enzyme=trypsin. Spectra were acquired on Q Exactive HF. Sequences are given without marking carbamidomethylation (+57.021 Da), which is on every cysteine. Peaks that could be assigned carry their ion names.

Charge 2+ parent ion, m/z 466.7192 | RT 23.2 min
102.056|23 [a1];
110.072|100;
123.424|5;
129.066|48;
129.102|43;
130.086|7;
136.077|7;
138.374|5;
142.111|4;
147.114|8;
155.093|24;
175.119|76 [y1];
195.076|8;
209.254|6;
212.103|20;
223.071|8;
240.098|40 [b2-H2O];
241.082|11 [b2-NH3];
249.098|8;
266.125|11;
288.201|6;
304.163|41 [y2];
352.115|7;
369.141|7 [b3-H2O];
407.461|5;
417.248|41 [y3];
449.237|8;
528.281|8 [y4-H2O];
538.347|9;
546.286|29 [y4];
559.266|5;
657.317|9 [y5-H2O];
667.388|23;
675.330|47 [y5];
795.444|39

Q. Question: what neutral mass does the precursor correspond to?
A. The value is 931.424 Da, the product of (m/z − 1.00728) and 2.

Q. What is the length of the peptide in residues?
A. Length: 7 residues.

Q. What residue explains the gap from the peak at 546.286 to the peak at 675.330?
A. Observed difference: 129.044. Matching residue: glutamate (E). Residue mass: 129.043.

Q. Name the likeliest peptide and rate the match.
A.
1. EQEELER 0.95
2. EQEEELR 0.05

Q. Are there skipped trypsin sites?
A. The peptide contains none.